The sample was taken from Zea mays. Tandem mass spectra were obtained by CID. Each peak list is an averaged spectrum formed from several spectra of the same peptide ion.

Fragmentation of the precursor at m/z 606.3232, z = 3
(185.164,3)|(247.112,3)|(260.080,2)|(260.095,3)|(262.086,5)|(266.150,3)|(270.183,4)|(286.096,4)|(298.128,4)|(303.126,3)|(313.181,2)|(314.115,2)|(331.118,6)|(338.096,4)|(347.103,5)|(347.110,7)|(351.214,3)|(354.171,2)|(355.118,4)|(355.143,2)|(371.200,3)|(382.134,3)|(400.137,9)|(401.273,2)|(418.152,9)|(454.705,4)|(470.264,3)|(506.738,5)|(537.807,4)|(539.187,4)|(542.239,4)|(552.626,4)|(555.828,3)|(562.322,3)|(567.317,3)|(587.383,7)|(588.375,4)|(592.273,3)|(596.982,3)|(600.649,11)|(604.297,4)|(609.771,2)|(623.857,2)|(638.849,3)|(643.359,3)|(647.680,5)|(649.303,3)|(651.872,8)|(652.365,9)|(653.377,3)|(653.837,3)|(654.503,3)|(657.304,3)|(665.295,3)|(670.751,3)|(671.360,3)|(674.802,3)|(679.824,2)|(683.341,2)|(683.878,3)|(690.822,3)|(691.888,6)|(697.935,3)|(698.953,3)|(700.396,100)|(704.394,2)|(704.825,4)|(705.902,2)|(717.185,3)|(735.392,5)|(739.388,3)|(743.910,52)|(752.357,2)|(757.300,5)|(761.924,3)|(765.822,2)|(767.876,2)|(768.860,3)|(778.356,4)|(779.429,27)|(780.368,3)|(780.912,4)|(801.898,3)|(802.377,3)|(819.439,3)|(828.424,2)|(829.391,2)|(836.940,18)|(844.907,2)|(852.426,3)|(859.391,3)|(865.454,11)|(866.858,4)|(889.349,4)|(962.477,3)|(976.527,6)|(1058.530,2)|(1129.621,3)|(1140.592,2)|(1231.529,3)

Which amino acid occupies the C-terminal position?
R, that is, arginine.

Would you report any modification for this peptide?
No, there is none to report.

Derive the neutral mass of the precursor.
The m/z less the proton mass (1.00728), all multiplied by 3, is 1815.948 Da.

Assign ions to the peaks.
401.273 [y3 +LLR], 587.383 [y5 +VS], 976.527 [y8 +PYE], 651.872 [y11^2 +GLR], 700.396 [y12^2 +P], 743.910 [y13^2 +S], 779.429 [y14^2 +A], 836.940 [y15^2 +D], 865.454 [y16^2 +G], 260.080 [b3 +SGD], 331.118 [b4 +A], 418.152 [b5 +S], 270.183 [y2-H2O], 643.359 [y11-NH3^2], 691.888 [y12-NH3^2], 735.392 [y13-NH3^2], 828.424 [y15-NH3^2], 400.137 [b5-H2O], 303.126 [a4], 600.649 [p-NH3^3], 652.365 [y11^2 isotope]

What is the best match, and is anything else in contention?
SGDASPGLRPYEVSLLR
ID confidence: 99%
Other possibilities: nothing close

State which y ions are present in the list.
y3, y5, y8, y11, y12, y13, y14, y15 and y16.

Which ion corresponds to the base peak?
The peak at m/z 700.396 is assigned to y12^2, which represents the last 12 residues (PGLRPYEVSLLR), charge 2+.

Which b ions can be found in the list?
b3, b4 and b5.

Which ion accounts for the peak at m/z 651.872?
Peak m/z 651.872 -> y11^2: the last 11 residues (GLRPYEVSLLR), charge 2+.